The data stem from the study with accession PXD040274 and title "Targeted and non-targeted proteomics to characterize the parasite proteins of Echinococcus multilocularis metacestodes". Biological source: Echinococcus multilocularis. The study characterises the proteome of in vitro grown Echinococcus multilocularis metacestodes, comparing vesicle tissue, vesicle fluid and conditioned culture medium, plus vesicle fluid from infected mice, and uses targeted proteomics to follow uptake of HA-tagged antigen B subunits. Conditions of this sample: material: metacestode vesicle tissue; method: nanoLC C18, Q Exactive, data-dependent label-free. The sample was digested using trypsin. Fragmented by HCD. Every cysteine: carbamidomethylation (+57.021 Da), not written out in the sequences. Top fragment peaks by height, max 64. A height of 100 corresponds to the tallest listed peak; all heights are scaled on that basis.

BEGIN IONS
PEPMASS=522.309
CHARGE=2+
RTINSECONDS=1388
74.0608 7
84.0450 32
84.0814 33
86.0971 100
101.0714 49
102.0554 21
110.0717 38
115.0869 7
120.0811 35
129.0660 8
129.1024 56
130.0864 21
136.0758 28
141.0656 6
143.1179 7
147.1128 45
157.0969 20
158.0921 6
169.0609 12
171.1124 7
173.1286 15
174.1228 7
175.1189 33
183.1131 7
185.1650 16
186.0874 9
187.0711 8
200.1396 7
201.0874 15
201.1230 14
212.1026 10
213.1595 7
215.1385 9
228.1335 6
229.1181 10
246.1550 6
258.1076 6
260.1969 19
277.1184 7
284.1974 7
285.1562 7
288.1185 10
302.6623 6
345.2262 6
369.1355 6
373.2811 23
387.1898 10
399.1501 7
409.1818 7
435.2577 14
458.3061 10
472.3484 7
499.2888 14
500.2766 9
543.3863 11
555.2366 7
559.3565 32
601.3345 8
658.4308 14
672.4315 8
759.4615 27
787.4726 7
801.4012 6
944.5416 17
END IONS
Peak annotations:
immonium L/I: 86.0971
a2: 129.1024
immonium Q: 101.0714
y1: 147.1128
immonium K-17: 84.0814
immonium E-18: 84.0450
y7: 759.4615
y3: 373.2811
y1-17: 130.0864
immonium E: 102.0554
b2: 157.0969
y2: 260.1969
y9: 944.5416
y8-18(2+): 435.2577
y5: 543.3863
SEA internal: 288.1185
SEAV internal: 387.1898
y6: 672.4315
b3: 285.1562
y4: 472.3484
b6-17: 555.2366
AVL internal: 284.1974
Call: VGQSEAVLLK
Match confidence: firm
Calculated mass: 1042.6023 Da
Bonds covered: 9 of 9
From protein: 60S acidic ribosomal protein P0 (A0A068Y9A4)
Protein's organism: Echinococcus multilocularis
Measured neutral mass: 1042.603 Da